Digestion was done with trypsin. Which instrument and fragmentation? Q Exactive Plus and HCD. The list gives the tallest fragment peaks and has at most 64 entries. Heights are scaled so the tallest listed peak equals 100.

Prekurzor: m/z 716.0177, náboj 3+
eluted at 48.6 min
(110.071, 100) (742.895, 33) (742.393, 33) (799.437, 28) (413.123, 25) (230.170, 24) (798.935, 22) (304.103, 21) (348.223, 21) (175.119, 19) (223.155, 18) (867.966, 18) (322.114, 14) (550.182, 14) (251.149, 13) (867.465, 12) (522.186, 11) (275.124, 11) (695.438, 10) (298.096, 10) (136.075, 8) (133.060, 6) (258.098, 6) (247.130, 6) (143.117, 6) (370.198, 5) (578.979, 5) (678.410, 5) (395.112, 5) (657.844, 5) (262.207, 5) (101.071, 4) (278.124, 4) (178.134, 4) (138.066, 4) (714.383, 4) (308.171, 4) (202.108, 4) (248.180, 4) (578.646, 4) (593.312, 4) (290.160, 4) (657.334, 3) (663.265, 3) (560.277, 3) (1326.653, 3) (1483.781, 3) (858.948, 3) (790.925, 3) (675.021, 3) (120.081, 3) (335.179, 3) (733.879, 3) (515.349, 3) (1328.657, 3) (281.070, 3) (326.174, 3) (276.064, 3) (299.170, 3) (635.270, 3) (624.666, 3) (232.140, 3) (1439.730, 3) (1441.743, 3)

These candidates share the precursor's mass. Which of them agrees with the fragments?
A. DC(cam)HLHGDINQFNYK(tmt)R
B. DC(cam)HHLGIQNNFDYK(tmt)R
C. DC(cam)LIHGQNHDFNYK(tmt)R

B
Looking at matched b and y ions, we get 9 for A, 12 for B and 4 for C.

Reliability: near certain, 99%
Peak assignments:
ion	m/z
immonium H	110.071
y10 2+ 13C	742.895
y10 2+	742.393
y11 2+ 13C	799.437
b3	413.123
whole tag	230.170
y11 2+	798.935
y3 2+	348.223
y1	175.119
internal HL-CO	223.155
y12 2+ 13C	867.966
b4	550.182
internal HL	251.149
y12 2+	867.465
a4	522.186
internal HH	275.124
y3	695.438
internal C(cam)H	298.096
immonium Y	136.075
internal HH-CO	247.130
y12 3+ 13C	578.979
y3-NH3	678.410
b3-H2O	395.112
immonium Q	101.071
internal HLG	308.171
y12 3+	578.646
y7 2+	593.312
b5	663.265
y10	1483.781
y12-NH3 2+	858.948
immonium F	120.081
y10-NH3 2+	733.879
y2-NH3	515.349
b2	276.064
internal GIQ	299.170
a5	635.270